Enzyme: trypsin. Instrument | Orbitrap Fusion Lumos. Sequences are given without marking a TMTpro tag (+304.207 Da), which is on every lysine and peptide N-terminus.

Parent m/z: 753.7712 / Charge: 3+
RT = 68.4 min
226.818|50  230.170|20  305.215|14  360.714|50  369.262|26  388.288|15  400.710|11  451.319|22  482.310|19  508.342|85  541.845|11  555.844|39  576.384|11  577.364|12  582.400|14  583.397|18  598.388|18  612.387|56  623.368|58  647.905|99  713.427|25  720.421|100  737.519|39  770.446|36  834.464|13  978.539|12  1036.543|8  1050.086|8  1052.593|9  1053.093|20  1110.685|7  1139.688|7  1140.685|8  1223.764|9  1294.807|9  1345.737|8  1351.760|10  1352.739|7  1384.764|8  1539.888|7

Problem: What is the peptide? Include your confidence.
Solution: KPEFLAMNPN(+0.98)GK (99%)

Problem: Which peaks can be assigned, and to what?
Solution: cleaved tag (305.215); y_4++ (360.714); b_1++ (369.262); y_1+ (451.319); b_3++ (482.310); y_2+ (508.342); b_4++ (555.844); b_5++ (612.387); y_3+ (623.368); b_6++ (647.905); b_7++ (713.427); y_4+ (720.421); b_1+ (737.519); b_8++ (770.446); y_5+ (834.464); y_7+ (1036.543); b_4+ (1110.685); b_5+ (1223.764); b_6+ (1294.807); b_8+ (1539.888)